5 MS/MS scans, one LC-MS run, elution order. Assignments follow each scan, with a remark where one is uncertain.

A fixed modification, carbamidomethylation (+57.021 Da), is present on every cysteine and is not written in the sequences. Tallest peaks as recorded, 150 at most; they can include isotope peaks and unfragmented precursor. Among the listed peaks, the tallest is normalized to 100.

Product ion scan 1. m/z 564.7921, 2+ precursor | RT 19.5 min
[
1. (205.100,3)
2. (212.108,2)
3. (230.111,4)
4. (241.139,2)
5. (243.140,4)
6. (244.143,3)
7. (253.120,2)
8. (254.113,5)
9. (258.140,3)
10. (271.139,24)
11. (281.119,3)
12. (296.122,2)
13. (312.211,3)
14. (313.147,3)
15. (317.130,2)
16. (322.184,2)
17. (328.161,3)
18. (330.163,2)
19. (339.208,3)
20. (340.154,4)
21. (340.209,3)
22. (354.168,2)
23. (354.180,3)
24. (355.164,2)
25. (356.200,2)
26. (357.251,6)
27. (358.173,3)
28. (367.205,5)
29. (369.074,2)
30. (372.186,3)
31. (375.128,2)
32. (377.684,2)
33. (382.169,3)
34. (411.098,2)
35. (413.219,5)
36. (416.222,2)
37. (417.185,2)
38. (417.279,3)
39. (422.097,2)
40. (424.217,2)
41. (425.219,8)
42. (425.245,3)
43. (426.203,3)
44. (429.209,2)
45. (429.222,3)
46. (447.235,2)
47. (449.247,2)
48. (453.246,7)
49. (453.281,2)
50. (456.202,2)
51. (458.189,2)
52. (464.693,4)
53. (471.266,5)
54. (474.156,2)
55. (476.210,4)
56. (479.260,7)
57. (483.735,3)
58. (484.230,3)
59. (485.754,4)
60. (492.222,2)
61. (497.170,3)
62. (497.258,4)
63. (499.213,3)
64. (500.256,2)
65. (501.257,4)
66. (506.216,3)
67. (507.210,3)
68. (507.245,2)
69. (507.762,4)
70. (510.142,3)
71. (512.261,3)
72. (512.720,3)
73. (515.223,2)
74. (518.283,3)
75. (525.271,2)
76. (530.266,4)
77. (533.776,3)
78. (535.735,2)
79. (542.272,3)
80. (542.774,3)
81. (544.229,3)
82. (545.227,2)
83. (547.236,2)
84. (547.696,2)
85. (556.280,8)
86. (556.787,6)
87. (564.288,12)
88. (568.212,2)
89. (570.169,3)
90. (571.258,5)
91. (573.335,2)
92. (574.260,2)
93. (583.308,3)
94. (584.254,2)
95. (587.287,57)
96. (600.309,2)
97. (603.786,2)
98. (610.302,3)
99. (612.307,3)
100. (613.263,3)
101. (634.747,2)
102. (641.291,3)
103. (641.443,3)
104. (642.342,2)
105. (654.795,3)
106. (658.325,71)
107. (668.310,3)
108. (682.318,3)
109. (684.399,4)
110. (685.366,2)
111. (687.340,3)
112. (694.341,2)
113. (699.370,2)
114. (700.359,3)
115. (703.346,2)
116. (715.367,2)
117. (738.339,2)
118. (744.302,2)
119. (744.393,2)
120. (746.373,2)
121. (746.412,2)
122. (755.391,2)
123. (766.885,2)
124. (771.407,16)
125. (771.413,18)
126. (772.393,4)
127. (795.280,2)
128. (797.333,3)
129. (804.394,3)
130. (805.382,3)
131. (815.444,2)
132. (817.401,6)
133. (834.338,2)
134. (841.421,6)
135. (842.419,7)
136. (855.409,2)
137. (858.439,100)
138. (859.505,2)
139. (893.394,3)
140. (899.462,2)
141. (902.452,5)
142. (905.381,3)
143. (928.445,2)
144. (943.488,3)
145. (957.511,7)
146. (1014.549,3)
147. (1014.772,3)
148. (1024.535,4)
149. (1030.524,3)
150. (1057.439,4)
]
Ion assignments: 230.111 [y2]; 254.113 [b3-NH3]; 271.139 [b3]; 358.173 [b4]; 429.222 [int. ASNR]; 453.246 [b5-H2O]; 479.260 [y9(2+)]; 500.256 [y4]; 507.762 [y10(2+)]; 525.271 [b6-NH3]; 556.280 [precursor-NH3(2+)]; 556.787 [precursor-NH3(2+)+i]; 587.287 [y5]; 612.307 [b7-NH3]; 641.291 [y6-NH3]; 658.325 [y6]; 771.413 [y7]; 841.421 [y8-NH3]; 858.439 [y8]; 899.462 [b9]; 957.511 [y9]; 1014.549 [y10]
Proposed peptide: NGVSLASNRPN (confident, 99%)

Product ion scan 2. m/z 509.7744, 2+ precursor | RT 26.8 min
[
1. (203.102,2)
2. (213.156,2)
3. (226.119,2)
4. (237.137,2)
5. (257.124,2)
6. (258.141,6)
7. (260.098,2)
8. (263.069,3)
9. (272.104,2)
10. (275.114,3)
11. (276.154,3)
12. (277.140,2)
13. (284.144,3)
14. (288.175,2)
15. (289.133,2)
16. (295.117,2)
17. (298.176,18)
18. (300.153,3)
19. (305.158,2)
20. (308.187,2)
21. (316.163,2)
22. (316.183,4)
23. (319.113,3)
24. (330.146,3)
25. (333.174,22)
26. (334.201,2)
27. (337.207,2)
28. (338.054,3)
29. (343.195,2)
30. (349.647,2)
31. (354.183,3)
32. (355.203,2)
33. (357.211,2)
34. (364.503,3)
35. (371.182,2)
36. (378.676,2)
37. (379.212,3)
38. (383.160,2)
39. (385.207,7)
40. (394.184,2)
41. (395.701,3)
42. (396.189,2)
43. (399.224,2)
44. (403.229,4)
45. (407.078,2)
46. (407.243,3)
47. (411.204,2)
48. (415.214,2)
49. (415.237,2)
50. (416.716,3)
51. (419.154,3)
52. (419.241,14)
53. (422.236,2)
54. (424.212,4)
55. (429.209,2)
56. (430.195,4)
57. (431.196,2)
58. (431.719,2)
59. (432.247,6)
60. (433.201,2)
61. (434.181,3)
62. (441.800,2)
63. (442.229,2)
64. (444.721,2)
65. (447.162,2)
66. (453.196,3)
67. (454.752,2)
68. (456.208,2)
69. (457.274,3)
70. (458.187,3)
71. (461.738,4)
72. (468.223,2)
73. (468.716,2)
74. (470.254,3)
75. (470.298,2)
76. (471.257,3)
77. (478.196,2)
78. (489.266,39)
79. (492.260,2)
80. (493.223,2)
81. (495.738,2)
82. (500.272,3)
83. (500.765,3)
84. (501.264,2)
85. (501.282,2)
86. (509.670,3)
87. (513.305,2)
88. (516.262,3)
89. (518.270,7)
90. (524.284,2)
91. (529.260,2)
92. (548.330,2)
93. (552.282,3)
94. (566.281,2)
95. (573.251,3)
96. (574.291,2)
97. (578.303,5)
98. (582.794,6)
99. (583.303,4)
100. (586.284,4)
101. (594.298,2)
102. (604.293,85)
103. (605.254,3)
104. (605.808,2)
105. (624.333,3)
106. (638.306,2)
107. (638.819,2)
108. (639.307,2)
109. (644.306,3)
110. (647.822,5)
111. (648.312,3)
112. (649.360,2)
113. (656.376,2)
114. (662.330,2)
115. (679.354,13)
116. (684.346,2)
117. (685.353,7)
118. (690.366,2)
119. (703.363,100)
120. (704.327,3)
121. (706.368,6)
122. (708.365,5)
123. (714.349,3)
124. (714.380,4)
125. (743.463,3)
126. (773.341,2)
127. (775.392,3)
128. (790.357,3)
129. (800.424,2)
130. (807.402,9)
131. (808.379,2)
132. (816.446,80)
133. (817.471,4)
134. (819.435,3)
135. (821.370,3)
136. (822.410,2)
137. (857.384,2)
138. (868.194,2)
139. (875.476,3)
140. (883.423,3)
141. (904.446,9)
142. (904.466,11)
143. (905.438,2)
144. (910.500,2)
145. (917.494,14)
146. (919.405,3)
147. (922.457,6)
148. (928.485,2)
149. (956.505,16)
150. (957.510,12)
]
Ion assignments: 203.102 [b2]; 258.141 [y2-H2O]; 276.154 [y2]; 298.176 [b3-H2O]; 316.183 [b3]; 333.174 [y3]; 385.207 [int. IVDG]; 415.214 [y4-NH3]; 432.247 [y4]; 471.257 [y5-H2O]; 489.266 [y5]; 500.765 [precursor-H2O(2+)]; 501.264 [precursor-H2O(2+)+i]; 586.284 [y6-H2O]; 604.293 [y6]; 685.353 [y7-H2O]; 703.363 [y7]; 816.446 [y8]; 917.494 [y9]
Proposed peptide: TTIVDGVGEK (confident, 99%)

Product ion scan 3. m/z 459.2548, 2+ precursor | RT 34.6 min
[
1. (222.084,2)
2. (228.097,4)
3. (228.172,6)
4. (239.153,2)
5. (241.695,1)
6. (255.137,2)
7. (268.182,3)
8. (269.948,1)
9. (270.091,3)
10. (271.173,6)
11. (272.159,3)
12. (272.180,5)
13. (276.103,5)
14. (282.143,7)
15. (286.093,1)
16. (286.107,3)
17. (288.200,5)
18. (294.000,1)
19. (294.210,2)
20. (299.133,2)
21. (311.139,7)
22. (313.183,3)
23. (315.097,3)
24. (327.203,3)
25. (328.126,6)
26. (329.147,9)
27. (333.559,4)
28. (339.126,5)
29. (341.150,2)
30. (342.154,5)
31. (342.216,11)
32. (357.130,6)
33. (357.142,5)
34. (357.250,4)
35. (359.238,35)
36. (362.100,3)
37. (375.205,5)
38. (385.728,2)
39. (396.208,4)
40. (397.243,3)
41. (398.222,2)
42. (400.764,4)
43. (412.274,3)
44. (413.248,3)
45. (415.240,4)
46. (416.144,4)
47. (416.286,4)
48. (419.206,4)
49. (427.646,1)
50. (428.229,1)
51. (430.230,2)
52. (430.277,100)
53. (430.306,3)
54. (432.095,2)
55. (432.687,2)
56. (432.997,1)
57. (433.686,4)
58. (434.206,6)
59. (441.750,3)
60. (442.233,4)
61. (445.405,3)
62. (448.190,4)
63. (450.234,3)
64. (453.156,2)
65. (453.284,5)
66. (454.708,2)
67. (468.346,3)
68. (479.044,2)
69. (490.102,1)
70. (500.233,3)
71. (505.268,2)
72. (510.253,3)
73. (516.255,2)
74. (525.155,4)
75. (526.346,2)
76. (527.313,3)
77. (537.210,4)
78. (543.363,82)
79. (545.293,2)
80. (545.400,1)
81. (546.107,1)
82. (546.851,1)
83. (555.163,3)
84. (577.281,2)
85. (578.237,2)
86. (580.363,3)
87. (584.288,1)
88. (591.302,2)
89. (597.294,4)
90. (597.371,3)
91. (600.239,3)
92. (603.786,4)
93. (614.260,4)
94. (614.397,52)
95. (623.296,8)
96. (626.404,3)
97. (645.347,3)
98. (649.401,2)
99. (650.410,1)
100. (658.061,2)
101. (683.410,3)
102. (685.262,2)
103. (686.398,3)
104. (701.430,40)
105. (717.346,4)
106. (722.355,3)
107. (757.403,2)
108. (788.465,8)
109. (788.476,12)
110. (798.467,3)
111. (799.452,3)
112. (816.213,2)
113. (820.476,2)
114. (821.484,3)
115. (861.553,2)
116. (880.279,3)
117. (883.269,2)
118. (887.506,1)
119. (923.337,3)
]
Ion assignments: 271.173 [y2-NH3]; 272.159 [int. SAL]; 272.180 [y5(2+)]; 286.107 [b3-H2O]; 288.200 [y2]; 327.203 [int. ALAA]; 342.216 [y3-NH3]; 357.142 [b4-H2O]; 359.238 [y3]; 385.728 [y8-H2O(2+)]; 413.248 [y4-NH3]; 430.277 [y4]; 543.363 [y5]; 597.371 [y6-NH3]; 614.397 [y6]; 683.410 [y7-H2O]; 701.430 [y7]; 788.465 [y8]
Proposed peptide: ESSALAALR (confident, 99%)

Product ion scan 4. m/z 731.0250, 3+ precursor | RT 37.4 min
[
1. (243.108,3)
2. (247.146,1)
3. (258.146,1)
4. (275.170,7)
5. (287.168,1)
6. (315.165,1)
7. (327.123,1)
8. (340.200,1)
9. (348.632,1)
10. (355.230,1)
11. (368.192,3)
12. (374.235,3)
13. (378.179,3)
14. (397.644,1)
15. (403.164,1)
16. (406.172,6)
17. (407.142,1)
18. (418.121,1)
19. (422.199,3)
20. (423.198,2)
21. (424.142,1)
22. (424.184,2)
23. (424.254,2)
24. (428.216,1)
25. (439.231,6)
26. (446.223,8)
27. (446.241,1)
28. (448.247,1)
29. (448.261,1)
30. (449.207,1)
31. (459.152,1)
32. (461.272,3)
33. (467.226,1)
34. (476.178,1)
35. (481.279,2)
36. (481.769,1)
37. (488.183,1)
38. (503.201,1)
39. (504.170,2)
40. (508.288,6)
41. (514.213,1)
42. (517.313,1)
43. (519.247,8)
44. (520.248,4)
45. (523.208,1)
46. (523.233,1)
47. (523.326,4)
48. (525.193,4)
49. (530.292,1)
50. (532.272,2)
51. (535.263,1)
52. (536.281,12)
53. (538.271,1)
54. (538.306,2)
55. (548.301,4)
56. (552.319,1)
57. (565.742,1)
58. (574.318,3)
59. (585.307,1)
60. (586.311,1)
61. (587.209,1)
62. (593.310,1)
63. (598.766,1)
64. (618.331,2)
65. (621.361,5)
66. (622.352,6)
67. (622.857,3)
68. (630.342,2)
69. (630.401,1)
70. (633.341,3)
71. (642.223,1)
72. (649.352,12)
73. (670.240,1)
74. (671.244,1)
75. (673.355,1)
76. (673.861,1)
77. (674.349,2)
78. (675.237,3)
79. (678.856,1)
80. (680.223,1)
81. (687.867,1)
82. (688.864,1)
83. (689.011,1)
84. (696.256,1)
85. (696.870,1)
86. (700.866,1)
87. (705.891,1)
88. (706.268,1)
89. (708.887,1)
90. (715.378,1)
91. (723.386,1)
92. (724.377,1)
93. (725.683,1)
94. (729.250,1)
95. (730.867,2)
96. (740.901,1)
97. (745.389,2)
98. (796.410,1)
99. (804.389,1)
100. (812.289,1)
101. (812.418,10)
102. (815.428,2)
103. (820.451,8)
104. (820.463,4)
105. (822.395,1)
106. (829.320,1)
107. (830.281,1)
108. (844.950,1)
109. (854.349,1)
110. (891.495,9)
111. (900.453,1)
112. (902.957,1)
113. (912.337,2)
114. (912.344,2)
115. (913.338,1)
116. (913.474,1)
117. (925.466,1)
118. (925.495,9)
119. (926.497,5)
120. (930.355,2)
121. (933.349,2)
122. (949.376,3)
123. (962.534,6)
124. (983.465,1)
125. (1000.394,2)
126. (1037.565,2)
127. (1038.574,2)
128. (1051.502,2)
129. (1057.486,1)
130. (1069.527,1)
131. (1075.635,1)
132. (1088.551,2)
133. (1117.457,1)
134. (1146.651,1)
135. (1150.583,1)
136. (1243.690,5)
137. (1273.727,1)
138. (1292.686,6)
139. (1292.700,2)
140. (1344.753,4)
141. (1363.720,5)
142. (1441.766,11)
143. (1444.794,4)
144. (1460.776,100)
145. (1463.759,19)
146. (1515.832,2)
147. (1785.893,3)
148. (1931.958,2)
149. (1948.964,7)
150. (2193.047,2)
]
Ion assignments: 243.108 [b3]; 378.179 [a4]; 406.172 [b4]; 428.216 [y4-H2O]; 446.223 [y4]; 446.241 [y8(2+)]; 481.769 [y9(2+)]; 538.306 [y10(2+)]; 574.318 [y5]; 622.352 [y12(2+)]; 622.857 [y12(2+)+i]; 675.237 [b7]; 729.250 [b8-NH3]; 820.451 [y7]; 829.320 [b9-H2O]; 830.281 [b9-NH3]; 844.950 [y17(2+)]; 891.495 [y8]; 930.355 [b10-H2O]; 962.534 [y9]; 1075.635 [y10]; 1146.651 [y11]; 1243.690 [y12]; 1344.753 [y13]; 1785.893 [y18]; 1931.958 [y19-NH3]; 1948.964 [y19]
Proposed peptide: NGAYD[Dehydrated]GDATTPALAAVFKPSDK (unlikely, 35%); else NGAYDGDAT[Dehydrated]TPALAAVFKPSDK (unlikely, 30%); else NGAYDGD[Dehydrated]ATTPALAAVFKPSDK (unlikely, 20%)
Positional isomers that this scan does not fully resolve.

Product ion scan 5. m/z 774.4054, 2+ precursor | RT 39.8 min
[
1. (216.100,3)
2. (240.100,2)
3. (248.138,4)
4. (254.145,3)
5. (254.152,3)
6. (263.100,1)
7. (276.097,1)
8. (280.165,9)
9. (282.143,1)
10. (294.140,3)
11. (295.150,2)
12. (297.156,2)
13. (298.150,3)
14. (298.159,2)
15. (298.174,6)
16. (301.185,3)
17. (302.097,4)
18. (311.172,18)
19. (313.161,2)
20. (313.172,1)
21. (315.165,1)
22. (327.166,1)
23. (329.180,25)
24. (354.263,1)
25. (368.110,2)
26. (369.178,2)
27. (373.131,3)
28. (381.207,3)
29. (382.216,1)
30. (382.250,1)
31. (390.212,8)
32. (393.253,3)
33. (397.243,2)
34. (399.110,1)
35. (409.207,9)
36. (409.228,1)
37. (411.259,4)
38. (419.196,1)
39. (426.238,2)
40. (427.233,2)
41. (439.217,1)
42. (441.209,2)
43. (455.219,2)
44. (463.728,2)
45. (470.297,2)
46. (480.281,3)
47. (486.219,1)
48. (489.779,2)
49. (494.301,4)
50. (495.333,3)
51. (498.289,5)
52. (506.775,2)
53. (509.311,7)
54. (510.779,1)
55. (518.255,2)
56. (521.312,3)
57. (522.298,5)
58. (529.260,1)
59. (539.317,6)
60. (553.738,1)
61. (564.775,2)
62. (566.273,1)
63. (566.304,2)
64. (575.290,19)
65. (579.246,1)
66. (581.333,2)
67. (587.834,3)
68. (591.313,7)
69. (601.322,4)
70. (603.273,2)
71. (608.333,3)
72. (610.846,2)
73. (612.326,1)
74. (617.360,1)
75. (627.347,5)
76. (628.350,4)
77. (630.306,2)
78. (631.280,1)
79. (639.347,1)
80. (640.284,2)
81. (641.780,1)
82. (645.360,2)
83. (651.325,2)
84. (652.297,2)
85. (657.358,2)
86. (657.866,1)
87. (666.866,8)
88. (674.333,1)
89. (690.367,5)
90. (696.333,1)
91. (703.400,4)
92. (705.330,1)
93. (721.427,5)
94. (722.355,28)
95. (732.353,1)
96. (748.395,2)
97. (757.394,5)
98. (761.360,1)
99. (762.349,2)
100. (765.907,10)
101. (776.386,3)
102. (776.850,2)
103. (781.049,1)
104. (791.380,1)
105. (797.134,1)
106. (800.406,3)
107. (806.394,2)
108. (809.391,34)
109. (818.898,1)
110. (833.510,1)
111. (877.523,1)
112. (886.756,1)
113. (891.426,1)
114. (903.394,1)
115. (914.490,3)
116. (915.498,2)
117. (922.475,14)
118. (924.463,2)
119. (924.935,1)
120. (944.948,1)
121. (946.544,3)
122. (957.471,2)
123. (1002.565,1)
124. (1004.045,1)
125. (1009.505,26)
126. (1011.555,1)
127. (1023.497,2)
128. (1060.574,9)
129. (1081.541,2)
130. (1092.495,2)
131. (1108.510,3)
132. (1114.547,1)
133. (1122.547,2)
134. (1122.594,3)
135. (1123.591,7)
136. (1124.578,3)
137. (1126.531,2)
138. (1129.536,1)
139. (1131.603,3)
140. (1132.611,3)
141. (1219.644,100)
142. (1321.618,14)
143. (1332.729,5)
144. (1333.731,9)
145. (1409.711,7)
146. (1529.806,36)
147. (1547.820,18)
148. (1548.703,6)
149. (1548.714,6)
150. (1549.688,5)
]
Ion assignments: 216.100 [b2]; 280.165 [int. SLP-H2O]; 298.174 [int. SLP]; 301.185 [a3]; 311.172 [b3-H2O]; 329.180 [b3]; 390.212 [y4]; 409.207 [b4-NH3]; 411.259 [int. SLPL]; 426.238 [b4]; 498.289 [int. PLSLS]; 521.312 [b5-H2O]; 522.298 [b5-NH3]; 539.317 [b5]; 575.290 [y6]; 601.322 [y12-H2O(2+)]; 608.333 [b6-H2O]; 645.360 [int. PLSLSF]; 666.866 [y13(2+)]; 705.330 [y7-NH3]; 721.427 [b7-H2O]; 722.355 [y7]; 765.907 [precursor-NH3(2+)]; 791.380 [y8-H2O]; 809.391 [y8]; 922.475 [y9]; 1009.505 [y10]; 1122.594 [y11]; 1219.644 [y12]; 1332.729 [y13]; 1547.820 [precursor]
Proposed peptide: QSLPLSLSFGQTGGR (probable, 90%)

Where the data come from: The sample originates from Caulobacter vibrioides NA1000. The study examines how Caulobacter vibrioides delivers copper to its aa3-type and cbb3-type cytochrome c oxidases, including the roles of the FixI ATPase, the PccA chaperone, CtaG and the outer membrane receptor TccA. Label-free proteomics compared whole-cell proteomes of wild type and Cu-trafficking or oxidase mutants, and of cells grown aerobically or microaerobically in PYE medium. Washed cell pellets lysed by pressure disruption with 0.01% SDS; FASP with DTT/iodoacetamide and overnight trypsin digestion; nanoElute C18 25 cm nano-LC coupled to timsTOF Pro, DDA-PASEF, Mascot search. Recorded for this sample: strain: NA1000; material: whole cells. Enzyme used for proteolysis: trypsin. Measured on timsTOF Pro.